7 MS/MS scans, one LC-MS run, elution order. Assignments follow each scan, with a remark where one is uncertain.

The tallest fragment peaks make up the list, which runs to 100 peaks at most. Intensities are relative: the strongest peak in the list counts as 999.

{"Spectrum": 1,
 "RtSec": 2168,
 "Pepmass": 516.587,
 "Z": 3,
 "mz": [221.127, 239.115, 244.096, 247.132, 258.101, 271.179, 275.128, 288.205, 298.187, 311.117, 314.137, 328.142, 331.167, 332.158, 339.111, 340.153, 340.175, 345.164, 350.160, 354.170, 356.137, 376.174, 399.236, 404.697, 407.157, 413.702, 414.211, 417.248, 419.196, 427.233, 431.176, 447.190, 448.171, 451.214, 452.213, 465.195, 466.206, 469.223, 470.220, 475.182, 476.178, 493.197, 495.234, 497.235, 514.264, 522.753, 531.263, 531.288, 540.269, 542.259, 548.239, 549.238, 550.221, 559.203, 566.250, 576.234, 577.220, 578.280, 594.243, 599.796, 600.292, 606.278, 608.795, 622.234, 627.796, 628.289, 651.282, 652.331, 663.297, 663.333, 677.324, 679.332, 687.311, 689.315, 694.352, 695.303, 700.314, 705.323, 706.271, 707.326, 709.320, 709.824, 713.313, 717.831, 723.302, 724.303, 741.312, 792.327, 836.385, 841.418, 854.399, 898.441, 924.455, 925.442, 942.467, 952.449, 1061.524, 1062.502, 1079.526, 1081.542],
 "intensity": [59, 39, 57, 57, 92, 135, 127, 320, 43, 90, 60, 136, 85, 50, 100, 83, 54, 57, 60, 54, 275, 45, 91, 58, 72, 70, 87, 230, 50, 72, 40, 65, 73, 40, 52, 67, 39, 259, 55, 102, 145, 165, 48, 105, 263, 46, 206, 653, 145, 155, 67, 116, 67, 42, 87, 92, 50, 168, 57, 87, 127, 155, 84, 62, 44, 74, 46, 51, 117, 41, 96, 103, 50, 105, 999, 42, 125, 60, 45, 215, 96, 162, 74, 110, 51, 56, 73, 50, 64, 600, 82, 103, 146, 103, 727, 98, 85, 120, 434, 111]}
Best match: unknown

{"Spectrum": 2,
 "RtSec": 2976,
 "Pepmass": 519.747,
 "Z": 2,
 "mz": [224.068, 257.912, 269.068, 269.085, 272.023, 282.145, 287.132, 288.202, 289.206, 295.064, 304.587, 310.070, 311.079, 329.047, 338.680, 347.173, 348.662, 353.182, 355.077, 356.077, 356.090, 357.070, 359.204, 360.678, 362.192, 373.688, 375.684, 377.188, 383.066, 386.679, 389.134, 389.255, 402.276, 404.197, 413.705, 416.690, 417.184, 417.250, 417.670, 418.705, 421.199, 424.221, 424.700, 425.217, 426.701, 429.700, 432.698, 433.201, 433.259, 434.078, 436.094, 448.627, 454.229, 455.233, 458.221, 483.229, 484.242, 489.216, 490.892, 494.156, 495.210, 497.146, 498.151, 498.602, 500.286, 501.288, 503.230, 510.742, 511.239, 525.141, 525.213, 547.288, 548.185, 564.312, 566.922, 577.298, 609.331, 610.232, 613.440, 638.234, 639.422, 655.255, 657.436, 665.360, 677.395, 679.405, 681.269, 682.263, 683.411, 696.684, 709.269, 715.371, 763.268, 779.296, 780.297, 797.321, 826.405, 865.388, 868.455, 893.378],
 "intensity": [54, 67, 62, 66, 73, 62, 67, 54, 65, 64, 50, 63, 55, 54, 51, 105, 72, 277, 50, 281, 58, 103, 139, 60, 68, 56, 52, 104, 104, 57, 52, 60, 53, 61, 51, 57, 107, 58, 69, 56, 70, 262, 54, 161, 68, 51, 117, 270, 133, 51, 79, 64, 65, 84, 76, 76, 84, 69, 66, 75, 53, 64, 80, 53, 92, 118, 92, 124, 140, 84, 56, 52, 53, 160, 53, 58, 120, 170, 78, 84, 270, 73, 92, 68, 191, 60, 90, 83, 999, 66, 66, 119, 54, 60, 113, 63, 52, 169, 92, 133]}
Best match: no reliable match

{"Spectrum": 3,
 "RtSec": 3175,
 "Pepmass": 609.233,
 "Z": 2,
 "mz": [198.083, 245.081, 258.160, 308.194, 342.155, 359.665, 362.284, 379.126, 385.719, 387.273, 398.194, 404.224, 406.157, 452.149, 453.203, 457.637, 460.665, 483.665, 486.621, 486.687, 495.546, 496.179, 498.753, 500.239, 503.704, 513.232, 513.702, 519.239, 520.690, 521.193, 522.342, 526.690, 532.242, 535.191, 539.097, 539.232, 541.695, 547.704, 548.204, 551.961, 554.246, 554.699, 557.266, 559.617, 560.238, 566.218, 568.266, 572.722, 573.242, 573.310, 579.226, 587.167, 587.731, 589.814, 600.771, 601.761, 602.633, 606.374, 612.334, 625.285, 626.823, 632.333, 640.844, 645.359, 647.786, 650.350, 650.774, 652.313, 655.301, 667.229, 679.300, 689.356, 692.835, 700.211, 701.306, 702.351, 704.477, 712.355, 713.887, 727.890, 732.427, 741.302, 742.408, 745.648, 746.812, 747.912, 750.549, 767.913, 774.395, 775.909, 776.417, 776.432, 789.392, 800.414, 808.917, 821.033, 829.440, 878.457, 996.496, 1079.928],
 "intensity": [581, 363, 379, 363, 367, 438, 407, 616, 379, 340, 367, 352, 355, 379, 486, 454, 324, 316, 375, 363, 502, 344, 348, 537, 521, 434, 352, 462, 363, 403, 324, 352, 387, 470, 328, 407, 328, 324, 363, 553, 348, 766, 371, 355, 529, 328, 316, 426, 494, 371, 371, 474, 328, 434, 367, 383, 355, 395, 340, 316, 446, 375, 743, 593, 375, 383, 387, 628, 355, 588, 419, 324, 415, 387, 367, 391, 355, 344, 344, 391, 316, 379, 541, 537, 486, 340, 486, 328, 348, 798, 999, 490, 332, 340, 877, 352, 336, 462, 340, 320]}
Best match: no peptide assigned

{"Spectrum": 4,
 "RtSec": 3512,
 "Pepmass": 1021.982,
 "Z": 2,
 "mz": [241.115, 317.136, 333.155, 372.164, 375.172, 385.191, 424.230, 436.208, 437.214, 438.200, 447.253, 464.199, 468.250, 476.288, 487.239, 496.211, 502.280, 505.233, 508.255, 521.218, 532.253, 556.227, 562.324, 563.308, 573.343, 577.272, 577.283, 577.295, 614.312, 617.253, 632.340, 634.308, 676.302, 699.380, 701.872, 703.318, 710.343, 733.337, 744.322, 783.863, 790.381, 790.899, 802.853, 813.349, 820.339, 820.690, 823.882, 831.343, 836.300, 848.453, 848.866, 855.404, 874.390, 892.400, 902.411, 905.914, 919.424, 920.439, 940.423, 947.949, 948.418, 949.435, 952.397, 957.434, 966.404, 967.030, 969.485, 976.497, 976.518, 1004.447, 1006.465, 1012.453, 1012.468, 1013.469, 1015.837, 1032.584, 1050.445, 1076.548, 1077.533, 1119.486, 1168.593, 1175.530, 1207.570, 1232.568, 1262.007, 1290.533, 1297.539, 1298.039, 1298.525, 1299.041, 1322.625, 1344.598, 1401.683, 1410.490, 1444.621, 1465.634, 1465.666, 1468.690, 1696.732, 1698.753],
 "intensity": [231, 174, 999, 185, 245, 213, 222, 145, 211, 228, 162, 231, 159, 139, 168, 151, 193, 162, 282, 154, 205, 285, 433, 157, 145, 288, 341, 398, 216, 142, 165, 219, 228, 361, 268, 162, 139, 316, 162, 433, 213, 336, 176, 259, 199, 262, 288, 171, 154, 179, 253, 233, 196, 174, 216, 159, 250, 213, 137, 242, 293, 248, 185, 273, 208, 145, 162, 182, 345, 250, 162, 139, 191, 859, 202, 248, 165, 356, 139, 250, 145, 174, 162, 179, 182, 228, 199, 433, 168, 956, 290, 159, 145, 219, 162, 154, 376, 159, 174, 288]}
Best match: not identified
Part of the spectrum fits: FGQMLGSNMTEFHSQISK, charge 2, m/z 1021.48; its peaks: b3 333.155, b4 464.199, b5 577.283, y6 699.380, y10 1207.570, y13 1465.666

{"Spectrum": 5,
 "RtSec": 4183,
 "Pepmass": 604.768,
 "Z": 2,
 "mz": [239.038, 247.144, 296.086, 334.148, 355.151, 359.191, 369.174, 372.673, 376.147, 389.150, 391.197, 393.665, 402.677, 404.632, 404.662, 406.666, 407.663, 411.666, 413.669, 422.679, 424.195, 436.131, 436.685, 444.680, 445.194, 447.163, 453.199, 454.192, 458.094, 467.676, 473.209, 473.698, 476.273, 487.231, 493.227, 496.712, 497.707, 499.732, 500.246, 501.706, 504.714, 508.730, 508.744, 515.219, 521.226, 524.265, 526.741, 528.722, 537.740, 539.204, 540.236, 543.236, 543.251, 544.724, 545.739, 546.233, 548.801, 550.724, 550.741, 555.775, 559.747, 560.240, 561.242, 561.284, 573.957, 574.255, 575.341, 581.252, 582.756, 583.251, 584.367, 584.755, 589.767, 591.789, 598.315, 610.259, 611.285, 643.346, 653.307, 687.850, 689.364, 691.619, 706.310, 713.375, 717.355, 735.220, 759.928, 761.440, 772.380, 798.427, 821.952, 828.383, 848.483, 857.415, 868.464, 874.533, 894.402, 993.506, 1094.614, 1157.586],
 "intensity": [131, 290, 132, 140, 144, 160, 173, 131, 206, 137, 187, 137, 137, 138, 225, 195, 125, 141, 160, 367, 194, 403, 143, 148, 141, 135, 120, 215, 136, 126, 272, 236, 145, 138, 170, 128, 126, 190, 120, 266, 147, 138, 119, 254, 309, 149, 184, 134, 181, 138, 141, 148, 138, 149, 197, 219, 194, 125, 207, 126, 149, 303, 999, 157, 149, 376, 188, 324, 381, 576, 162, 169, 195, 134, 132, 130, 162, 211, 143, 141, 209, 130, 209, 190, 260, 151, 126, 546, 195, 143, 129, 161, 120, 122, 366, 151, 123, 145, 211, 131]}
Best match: unassigned

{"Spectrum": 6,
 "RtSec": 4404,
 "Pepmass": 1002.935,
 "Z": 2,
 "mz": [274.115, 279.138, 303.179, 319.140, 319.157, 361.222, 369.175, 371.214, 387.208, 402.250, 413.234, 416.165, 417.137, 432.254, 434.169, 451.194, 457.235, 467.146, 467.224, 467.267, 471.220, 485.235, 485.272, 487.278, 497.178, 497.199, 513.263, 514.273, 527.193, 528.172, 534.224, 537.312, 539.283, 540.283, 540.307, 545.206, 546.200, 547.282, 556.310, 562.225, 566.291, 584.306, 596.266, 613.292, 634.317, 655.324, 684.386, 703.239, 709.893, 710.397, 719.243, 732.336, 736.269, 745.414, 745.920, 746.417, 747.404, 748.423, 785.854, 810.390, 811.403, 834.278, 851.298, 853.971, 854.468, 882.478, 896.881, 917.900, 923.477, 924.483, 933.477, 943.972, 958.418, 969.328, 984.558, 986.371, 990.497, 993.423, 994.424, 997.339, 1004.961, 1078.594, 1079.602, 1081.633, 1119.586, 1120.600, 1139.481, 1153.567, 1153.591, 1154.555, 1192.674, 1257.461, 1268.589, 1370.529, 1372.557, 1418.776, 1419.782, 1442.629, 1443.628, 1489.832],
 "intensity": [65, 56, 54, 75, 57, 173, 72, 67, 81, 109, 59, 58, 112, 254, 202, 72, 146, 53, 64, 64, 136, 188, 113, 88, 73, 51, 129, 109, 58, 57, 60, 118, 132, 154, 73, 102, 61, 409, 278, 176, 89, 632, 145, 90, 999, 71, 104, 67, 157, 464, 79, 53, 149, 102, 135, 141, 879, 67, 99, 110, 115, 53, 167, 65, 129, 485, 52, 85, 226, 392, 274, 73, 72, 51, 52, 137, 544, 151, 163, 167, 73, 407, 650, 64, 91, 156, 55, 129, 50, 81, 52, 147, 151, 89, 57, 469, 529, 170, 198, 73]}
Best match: unidentified
Part of the spectrum fits: NGFDQC(pam)DYGWLSDASVR, charge 2, m/z 1002.43; its peaks: b3 319.140, y3 361.222, y4 432.254, b4 434.169, y5 547.282, b5 562.225, y6 634.317, b6 736.269, y7 747.404, b7 851.298, y8 933.477, y9 990.497, y10 1153.567, b10 1257.461, y11 1268.589, y12 1442.629

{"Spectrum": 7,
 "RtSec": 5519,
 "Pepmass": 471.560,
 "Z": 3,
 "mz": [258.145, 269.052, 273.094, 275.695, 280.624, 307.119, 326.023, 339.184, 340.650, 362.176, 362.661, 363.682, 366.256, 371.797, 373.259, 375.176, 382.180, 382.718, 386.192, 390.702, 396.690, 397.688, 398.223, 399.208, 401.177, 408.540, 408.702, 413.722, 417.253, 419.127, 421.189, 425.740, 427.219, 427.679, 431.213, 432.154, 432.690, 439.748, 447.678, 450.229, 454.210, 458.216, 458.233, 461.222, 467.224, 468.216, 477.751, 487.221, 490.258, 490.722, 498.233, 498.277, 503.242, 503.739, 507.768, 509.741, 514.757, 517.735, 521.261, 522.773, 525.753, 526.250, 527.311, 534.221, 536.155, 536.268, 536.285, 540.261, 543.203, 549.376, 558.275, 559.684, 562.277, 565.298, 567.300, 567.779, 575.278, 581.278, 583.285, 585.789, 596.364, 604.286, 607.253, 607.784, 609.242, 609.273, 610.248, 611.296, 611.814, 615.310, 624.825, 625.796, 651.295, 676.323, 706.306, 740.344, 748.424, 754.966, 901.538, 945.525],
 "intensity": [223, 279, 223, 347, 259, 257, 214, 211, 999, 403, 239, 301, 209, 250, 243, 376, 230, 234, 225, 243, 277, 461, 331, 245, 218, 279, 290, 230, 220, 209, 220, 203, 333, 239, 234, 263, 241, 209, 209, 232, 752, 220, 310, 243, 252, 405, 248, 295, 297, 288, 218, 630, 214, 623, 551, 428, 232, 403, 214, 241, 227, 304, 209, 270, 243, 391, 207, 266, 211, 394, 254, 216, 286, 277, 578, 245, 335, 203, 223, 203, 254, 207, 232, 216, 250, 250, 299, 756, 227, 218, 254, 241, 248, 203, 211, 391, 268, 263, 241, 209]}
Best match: no confident match

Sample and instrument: Sample origin: Homo sapiens. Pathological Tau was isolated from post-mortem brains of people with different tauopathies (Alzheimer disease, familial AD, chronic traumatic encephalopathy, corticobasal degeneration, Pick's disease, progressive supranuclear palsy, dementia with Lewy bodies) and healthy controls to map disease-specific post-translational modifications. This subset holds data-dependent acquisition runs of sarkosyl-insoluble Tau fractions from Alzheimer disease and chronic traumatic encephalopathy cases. Sample details: material: cerebral cortex; clinical group: chronic traumatic encephalopathy; extract: sarkosyl-insoluble fraction. Proteolytic enzyme: trypsin. MS instrument: timsTOF Pro.